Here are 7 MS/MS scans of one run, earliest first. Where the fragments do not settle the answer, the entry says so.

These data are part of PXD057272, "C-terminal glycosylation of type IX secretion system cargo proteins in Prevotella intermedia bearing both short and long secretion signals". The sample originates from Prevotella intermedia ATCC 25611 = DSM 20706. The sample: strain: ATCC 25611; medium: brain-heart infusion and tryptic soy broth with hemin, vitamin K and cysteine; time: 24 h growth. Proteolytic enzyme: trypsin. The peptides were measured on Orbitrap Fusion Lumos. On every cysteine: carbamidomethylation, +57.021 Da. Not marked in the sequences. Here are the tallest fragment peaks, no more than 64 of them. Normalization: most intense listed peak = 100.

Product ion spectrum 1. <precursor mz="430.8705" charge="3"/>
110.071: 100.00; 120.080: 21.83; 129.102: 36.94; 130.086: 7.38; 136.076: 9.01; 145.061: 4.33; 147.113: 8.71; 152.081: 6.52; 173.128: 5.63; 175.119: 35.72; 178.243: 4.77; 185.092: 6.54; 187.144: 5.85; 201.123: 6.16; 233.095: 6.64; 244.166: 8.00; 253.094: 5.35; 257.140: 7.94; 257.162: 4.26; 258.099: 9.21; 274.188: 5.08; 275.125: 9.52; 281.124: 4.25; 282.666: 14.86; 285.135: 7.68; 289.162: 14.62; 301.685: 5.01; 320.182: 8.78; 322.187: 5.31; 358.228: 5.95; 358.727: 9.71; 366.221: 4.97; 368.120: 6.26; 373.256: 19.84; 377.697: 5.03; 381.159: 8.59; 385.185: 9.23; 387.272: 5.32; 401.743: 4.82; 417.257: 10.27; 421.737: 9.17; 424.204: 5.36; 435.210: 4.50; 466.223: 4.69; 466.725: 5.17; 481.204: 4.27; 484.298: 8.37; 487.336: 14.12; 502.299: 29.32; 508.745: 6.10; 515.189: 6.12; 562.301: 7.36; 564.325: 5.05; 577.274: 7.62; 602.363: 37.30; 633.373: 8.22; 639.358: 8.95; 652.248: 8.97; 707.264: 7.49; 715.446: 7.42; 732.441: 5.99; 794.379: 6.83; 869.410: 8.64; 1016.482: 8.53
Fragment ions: 175.12: y1; 274.19: y2; 373.26: y3; 502.30: y4; 639.36: y5; 320.18: y5^2; 377.70: y6^2; 869.41: y7; 435.21: y7^2; 1016.48: y8; 508.75: y8^2; 577.27: y9^2; 385.19: y9^3; 275.13: b2; 652.25: b5; 257.16: y2-NH3; 253.09: int DH; 257.14: int HF-CO; 285.14: int HF; 368.12: int DDH; 481.20: int DHEV; 515.19: int HFDD; 110.07: immonium H; 120.08: immonium F
Peptide call: HHFDDHEVVR, very high
Matched intensity: 49%
Protein match: UDP-N-acetylmuramoyl-L-alanyl-D-glutamate--2,6-diaminopimelate ligase (murE, A0A2M8MBC5)
Stretches of unproven order: none

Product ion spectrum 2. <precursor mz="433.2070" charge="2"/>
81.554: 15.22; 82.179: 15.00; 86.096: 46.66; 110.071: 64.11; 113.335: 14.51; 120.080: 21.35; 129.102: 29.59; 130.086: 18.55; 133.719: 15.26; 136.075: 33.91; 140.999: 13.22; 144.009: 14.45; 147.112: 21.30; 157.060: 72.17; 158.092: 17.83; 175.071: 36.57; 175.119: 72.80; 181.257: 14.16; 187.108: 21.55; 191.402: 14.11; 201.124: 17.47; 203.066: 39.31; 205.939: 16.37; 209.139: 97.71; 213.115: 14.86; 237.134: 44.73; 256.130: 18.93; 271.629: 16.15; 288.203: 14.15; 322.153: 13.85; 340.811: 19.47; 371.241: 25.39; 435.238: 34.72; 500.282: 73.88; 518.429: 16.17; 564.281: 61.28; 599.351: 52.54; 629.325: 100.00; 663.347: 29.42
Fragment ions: 175.12: y1; 322.15: y2; 435.24: y3; 564.28: y4; 663.35: y5; 203.07: b2; 158.09: y1-NH3; 371.24: y3-CH4SO; 500.28: y4-CH4SO; 599.35: y5-CH4SO; 175.07: a2; 86.10: immonium L/I
Peptide call: SDVEIM[Oxidation]R, very high
Matched intensity: 39%
Stretches of unproven order: S1-D2

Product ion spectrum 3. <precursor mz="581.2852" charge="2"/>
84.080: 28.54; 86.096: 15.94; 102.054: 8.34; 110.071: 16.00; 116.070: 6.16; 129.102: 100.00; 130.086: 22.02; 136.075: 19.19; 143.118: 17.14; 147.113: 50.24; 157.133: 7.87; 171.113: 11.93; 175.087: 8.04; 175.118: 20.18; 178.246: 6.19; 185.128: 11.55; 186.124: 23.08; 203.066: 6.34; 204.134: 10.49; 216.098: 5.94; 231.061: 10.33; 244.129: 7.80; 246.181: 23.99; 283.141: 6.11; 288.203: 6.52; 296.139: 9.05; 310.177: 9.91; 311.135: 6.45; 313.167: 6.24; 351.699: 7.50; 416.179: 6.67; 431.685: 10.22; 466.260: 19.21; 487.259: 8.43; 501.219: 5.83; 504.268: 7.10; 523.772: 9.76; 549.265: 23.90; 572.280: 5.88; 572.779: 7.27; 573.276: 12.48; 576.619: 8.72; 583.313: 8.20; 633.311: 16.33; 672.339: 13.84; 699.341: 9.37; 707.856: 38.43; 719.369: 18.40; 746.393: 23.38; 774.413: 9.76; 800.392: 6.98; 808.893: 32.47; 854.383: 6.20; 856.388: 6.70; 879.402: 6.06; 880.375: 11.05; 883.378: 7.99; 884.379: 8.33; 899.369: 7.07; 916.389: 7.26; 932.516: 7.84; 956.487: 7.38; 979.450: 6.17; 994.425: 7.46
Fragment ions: 147.11: y1; 246.18: y2; 504.27: y4; 633.31: y5; 746.39: y6; 466.26: y8^2; 523.77: y9^2; 231.06: b2; 416.18: b4; 916.39: b8; 129.10: y1-H2O; 130.09: y1-NH3; 899.37: b8-NH3; 203.07: a2; 572.28: precursor-H2O^2; 572.78: precursor-NH3^2; 501.22: int LEEE; 84.08: immonium K-NH3; 86.10: immonium L/I; 102.05: immonium E
Peptide call: DDGKLEEEVK, very high
Matched intensity: 43%
Stretches of unproven order: G3-K4

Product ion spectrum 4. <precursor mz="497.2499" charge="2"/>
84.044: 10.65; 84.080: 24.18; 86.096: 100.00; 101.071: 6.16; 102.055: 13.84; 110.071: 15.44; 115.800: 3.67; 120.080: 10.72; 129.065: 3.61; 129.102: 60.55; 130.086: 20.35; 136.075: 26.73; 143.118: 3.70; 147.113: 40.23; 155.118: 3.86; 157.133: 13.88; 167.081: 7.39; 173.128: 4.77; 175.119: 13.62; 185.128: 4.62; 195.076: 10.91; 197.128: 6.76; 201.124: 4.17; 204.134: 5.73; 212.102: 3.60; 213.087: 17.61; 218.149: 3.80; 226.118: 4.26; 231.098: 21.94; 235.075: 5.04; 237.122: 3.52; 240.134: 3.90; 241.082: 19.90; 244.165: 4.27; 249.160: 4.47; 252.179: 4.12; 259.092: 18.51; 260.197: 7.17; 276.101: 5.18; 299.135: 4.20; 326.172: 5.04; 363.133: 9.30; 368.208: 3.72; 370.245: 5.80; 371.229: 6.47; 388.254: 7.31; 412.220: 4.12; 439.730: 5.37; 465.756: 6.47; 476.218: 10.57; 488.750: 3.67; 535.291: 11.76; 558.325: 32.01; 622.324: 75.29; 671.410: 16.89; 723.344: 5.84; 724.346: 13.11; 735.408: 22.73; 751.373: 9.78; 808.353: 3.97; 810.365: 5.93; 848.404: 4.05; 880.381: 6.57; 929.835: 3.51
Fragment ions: 147.11: y1; 260.20: y2; 388.25: y3; 535.29: y4; 622.32: y5; 735.41: y6; 368.21: y6^2; 259.09: b2; 129.10: y1-H2O; 130.09: y1-NH3; 370.25: y3-H2O; 371.23: y3-NH3; 558.33: y5-CH4SO; 671.41: y6-CH4SO; 241.08: b2-H2O; 102.06: a1; 231.10: a2; 173.13: int IS-CO; 201.12: int IS; 235.08: int SM[Oxidation]; 276.10: int M[Oxidation]Q; 363.13: int SM[Oxidation]Q; 476.22: int ISM[Oxidation]Q; 84.04: immonium E-H2O; 84.08: immonium K-NH3; 86.10: immonium L/I; 101.07: immonium Q
Peptide call: EEISM[Oxidation]QIK, very high
Matched intensity: 68%
Stretches of unproven order: none

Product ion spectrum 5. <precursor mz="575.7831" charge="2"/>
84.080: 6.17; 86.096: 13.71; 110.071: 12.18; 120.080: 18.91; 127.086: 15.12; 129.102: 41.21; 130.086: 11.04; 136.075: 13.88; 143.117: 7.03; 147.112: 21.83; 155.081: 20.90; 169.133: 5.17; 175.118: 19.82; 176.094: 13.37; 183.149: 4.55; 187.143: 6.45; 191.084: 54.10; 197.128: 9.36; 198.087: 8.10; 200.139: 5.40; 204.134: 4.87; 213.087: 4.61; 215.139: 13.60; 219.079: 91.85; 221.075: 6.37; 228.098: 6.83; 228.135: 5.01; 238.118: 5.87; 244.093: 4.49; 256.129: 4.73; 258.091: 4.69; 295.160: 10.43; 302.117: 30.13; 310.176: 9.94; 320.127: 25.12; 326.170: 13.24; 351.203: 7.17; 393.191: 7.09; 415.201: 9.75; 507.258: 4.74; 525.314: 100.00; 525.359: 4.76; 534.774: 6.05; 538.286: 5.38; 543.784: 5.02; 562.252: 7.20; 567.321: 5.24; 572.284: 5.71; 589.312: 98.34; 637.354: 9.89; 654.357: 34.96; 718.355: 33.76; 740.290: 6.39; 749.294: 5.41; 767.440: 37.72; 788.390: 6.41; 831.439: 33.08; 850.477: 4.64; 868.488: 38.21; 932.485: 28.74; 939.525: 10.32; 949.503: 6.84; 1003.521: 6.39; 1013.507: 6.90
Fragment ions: 175.12: y1; 393.19: y3; 589.31: y5; 295.16: y5^2; 718.36: y6; 831.44: y7; 932.49: y8; 1003.52: y9; 219.08: b2; 320.13: b3; 562.25: b5; 525.31: y5-CH4SO; 572.28: y5-NH3; 654.36: y6-CH4SO; 767.44: y7-CH4SO; 868.49: y8-CH4SO; 939.53: y9-CH4SO; 155.08: b2-CH4SO; 256.13: b3-CH4SO; 302.12: b3-H2O; 415.20: b4-H2O; 191.08: a2; 543.78: precursor-CH4SO^2; 169.13: int PV-CO; 187.14: int TL-CO; 197.13: int PV; 215.14: int TL; 326.17: int EPV; 86.10: immonium L/I
Peptide call: M[Oxidation]ATLEPVAM[Oxidation]R, very high
Matched intensity: 71%
Stretches of unproven order: P6-V7, A8-M9

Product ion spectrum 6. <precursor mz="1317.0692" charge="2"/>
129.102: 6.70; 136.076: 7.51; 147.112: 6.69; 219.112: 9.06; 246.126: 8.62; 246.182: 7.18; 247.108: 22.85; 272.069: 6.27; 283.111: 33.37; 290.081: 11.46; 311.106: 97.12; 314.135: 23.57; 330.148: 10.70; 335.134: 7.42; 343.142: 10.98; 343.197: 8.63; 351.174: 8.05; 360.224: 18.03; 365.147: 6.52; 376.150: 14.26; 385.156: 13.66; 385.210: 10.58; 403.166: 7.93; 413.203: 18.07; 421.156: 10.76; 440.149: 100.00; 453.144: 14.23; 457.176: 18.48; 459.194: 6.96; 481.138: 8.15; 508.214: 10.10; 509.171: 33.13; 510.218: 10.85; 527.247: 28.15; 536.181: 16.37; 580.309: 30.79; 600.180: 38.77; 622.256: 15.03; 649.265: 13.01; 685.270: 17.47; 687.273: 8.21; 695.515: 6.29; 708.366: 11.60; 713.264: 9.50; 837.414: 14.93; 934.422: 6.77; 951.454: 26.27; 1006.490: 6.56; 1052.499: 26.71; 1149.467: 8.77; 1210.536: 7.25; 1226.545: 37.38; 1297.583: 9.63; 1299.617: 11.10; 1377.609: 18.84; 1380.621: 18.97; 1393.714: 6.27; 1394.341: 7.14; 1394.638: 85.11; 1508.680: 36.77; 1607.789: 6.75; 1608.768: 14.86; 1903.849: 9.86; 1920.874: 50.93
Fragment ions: 147.11: y1; 246.18: y2; 360.22: y3; 580.31: y5; 708.37: y6; 837.41: y7; 951.45: y8; 1052.50: y9; 129.10: y1-H2O; 343.20: y3-NH3; 934.42: y8-NH3; 136.08: immonium Y
Peptide call: MYECLPTDVNPTCTNEQGYNVK, high
Matched intensity: 14%
Stretches of unproven order: M1-C13, G18-Y19

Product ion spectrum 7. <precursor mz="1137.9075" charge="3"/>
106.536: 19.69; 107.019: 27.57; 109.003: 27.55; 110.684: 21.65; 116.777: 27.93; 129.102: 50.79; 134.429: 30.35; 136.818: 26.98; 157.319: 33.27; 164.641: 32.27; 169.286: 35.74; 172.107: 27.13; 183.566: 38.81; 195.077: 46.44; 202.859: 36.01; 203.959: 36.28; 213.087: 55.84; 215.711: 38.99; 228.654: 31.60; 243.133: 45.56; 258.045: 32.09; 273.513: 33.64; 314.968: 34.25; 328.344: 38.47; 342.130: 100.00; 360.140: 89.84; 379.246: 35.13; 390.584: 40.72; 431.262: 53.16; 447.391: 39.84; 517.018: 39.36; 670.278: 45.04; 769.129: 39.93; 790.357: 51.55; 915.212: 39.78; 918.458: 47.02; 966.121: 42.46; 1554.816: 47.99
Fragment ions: 431.26: y4; 790.36: y7; 918.46: y8; 1554.82: y14; 360.14: b3; 129.10: y1-H2O; 213.09: b2-H2O; 342.13: b3-H2O; 379.25: int LHK
Peptide call: ETEITDENLDVILESGVSSVLLHKDEDVANK, low